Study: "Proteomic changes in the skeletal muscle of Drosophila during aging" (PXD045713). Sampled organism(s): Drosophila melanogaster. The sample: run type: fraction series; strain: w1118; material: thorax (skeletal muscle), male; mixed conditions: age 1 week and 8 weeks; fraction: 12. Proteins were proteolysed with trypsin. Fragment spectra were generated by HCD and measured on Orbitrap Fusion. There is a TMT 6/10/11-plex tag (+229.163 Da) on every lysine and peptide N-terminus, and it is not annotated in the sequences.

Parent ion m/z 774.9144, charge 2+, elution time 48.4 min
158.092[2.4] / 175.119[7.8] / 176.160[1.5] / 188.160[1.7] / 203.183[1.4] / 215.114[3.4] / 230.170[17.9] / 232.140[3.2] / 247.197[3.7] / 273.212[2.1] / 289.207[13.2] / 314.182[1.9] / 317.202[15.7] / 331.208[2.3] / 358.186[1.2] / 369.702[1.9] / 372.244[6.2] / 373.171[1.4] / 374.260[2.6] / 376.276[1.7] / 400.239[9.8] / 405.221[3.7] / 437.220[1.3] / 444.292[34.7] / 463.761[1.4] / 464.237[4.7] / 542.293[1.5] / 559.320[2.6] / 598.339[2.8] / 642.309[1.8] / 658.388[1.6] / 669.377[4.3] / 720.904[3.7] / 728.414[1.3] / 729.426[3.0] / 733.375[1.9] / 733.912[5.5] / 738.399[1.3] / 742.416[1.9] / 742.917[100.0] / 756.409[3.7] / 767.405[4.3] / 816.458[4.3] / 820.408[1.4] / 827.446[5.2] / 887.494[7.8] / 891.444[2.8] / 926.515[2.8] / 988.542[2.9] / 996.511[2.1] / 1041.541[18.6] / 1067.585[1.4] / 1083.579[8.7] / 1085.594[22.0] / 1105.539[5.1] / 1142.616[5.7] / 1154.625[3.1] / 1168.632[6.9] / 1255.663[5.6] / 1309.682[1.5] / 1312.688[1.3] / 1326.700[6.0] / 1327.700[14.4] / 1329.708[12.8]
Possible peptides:
#1 SM(ox)PTASAVDLVGR - 0.99
PTMs: oxidation on M2
Elemental formula: C62[13C]4H114N17[15N]O22S
Monoisotopic mass: 1547.8180 Da
Intensity explained: 75%
Taxon: Drosophila melanogaster
Neutral mass: 1547.814 Da
Marked peaks:
  158.092 y1-NH3+
  175.119 y1+
  215.114 y2-NH3+
  230.170 tag ion
  232.140 y2+
  289.207 a1+
  314.182 y3-NH3+
  317.202 b1+
  331.208 y3+
  373.171 internal SAVD
  400.239 b2-CH4SO+
  444.292 y4+
  464.237 b2+
  542.293 y5-NH3+
  559.320 y5+
  598.339 b4-CH4SO+
  658.388 y6+
  669.377 b5-CH4SO+
  729.426 y7+
  733.375 b5+
  742.917 p-CH4SO++
  756.409 b6-CH4SO+
  816.458 y8+
  820.408 b6+
  827.446 b7-CH4SO+
  887.494 y9+
  891.444 b7+
  926.515 b8-CH4SO+
  988.542 y10+
  1041.541 b9-CH4SO+
  1067.585 y11-H2O+
  1085.594 y11+
  1105.539 b9+
  1154.625 b10-CH4SO+
  1168.632 y12-CH4SO+